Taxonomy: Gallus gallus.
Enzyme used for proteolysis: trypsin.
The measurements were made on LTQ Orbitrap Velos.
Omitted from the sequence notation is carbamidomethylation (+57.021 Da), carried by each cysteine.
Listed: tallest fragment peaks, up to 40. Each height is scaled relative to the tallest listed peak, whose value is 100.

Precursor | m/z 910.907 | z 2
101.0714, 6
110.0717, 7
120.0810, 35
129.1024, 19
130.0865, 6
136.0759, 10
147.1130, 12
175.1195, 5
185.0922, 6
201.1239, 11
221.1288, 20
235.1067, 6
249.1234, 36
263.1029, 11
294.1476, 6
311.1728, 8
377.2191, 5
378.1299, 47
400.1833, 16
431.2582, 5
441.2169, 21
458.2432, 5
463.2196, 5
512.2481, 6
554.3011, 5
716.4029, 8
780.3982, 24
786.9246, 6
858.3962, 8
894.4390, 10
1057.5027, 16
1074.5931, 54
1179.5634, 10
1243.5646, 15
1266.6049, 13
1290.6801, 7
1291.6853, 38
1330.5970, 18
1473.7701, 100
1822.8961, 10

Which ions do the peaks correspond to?
  120.0810 imm. F
  129.1024 y1-H2O
  130.0865 y1-NH3
  136.0759 imm. Y
  147.1130 y1
  235.1067 a2
  263.1029 b2
  294.1476 y2
  377.2191 y3-CH4SO
  378.1299 b3
  441.2169 y3
  554.3011 y4
  716.4029 y6-CH4SO
  780.3982 y6
  894.4390 y7
  1057.5027 y8
  1179.5634 y10-CH4SO
  1243.5646 y10
  1266.6049 y11-CH4SO
  1330.5970 y11

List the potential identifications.
FDDLSGEYNPEIFM[Oxidation]K
Conf.: very strong, 99%

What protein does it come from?
rRNA biogenesis protein RRP36 (NPAS4, A0A8V0ZDL1), residues 99 to 113.